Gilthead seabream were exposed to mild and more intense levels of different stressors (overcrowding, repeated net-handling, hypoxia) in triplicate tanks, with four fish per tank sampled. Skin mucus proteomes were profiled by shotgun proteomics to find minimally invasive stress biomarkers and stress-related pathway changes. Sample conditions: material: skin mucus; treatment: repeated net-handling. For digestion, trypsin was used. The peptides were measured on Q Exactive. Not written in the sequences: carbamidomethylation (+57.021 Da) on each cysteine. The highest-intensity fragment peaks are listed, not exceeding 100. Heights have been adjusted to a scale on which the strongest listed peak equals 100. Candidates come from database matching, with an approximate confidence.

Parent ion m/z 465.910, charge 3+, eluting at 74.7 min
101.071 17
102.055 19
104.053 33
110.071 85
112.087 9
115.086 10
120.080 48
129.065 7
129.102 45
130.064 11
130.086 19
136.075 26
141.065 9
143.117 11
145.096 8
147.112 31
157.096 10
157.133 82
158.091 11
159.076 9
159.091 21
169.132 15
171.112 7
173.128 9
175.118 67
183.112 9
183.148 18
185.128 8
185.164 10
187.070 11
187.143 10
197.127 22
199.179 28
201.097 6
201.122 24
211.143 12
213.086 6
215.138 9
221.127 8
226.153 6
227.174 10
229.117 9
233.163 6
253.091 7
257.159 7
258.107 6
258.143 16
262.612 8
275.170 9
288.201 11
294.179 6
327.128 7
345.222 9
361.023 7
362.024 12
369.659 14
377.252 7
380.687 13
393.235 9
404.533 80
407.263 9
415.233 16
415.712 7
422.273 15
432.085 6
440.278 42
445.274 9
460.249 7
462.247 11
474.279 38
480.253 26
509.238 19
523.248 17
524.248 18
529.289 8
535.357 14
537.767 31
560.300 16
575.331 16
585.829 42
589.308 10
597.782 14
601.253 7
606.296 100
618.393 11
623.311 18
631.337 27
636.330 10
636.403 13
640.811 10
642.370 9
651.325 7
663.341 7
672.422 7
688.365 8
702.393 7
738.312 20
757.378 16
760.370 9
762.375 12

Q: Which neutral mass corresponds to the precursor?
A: 1394.708 Da. Working: subtract the proton mass 1.00728 from the m/z, then multiply by 3.

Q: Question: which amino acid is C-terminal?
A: Arginine (R).

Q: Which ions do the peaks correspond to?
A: 110.071 Imm-H, 112.087 Imm-R-NH3, 157.133 a(2), 158.091 y(1)-NH3, 159.091 Imm-W, 175.118 y(1), 185.128 b(2), 288.201 y(2), 404.533 y(9)(3+), 474.279 y(3), 480.253 y(7)(2+), 537.767 y(8)(2+), 589.308 y(4), 597.782 y(9)-NH3(2+), 606.296 y(9)(2+)

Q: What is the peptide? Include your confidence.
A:
1. AIHDRDVDWLR - 99%